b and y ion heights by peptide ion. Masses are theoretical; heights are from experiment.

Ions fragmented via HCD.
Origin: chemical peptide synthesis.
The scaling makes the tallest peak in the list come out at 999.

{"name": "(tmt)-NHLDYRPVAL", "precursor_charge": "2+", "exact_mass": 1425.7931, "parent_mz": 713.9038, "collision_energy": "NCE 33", "peakList": {"1083.595": [50, "y9"], "946.536": [40, "y8"], "872.446": [30, "b5"], "833.452": [60, "y7"], "718.425": [999, "y6"], "709.383": [929, "b4"], "648.357": [80, "b9^2+"], "612.838": [30, "b8^2+"], "594.356": [70, "b3"], "555.361": [20, "y5"], "542.301": [20, "y9^2+"], "514.777": [180, "b6^2+"], "481.272": [80, "b2"], "399.260": [70, "y4"], "344.213": [150, "b1"], "132.102": [10, "y1"]}}

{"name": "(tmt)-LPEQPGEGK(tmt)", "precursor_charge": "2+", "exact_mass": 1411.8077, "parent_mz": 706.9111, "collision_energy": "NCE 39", "peakList": {"1070.568": [270, "y8"], "980.525": [20, "b7"], "973.515": [30, "y7"], "844.473": [50, "y6"], "716.414": [729, "y5"], "697.408": [130, "b4"], "619.361": [90, "y4"], "569.350": [140, "b3"], "562.340": [50, "y3"], "535.788": [30, "y8^2+"], "440.307": [30, "b2"], "433.297": [350, "y2"], "376.276": [350, "y1"], "358.711": [40, "y5^2+"], "343.254": [999, "b1"]}}

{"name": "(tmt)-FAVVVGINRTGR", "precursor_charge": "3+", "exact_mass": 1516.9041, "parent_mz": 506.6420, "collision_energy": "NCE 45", "peakList": {"971.574": [40, "y9"], "872.506": [80, "y8"], "802.502": [90, "b6"], "773.438": [70, "y7"], "745.481": [60, "b5"], "716.416": [100, "y6"], "646.413": [410, "b4"], "571.344": [130, "y11^2+"], "547.344": [999, "b3"], "535.825": [60, "y10^2+"], "486.291": [90, "y9^2+"], "448.276": [799, "b2"], "436.757": [40, "y8^2+"], "377.239": [290, "b1"], "333.188": [140, "y3"], "232.140": [100, "y2"], "175.119": [799, "y1"]}}

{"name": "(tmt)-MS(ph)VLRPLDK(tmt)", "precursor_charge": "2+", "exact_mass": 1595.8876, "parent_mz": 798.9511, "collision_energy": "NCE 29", "peakList": {"1221.626": [190, "b8"], "970.625": [40, "y6"], "896.463": [160, "b5"], "857.541": [60, "y5"], "701.440": [360, "y4"], "618.849": [40, "y8^2+"], "611.317": [100, "b8^2+"], "535.350": [50, "y7^2+"], "528.209": [50, "b2"], "491.303": [90, "y2"], "376.276": [999, "y1"], "361.211": [70, "b1"]}}

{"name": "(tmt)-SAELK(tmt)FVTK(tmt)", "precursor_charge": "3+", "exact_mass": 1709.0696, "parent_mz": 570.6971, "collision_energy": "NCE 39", "peakList": {"1233.761": [30, "b7"], "1193.802": [20, "y6"], "1134.692": [70, "b6"], "987.624": [60, "b5"], "723.460": [649, "y4"], "697.445": [130, "y8^2+"], "667.908": [90, "b8^2+"], "661.926": [90, "y7^2+"], "630.366": [440, "b4"], "617.384": [230, "b7^2+"], "597.405": [180, "y6^2+"], "576.392": [480, "y3"], "567.850": [370, "b6^2+"], "540.863": [110, "y5^2+"], "517.282": [999, "b3"], "494.316": [400, "b5^2+"], "477.323": [819, "y2"], "388.239": [310, "b2"], "376.276": [529, "y1"], "317.202": [380, "b1"]}}

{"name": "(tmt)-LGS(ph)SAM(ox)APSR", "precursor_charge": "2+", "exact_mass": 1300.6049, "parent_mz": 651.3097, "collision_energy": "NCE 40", "peakList": {"872.379": [70, "b6"], "735.345": [60, "y7"], "725.343": [120, "b5"], "430.241": [599, "y4"], "400.276": [340, "b2"], "359.204": [619, "y3"], "343.254": [619, "b1"], "262.151": [70, "y2"], "175.119": [999, "y1"]}}

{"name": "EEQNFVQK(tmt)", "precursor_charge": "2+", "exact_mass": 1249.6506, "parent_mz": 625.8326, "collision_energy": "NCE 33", "peakList": {"992.573": [30, "y6"], "864.514": [160, "y5"], "750.471": [280, "y4"], "747.331": [20, "b6"], "648.262": [80, "b5"], "603.403": [749, "y3"], "504.334": [999, "y2"], "501.194": [50, "b4"], "387.151": [50, "b3"], "376.276": [589, "y1"], "259.092": [50, "b2"]}}

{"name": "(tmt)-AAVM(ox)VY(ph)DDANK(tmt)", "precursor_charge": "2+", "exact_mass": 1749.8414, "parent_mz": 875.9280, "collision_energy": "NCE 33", "peakList": {"1450.649": [30, "y10"], "1379.612": [20, "y9"], "1375.580": [20, "b10"], "1280.543": [60, "y8"], "1261.537": [20, "b9"], "1190.500": [110, "b8"], "1133.508": [130, "y7"], "1075.473": [80, "b7"], "1034.439": [120, "y6"], "960.446": [20, "b6"], "791.410": [120, "y5"], "717.417": [90, "b5"], "676.383": [400, "y4"], "640.775": [20, "y8^2+"], "618.348": [170, "b4"], "561.356": [819, "y3"], "490.319": [190, "y2"], "471.313": [999, "b3"], "376.276": [390, "y1"], "372.244": [749, "b2"], "301.207": [529, "b1"]}}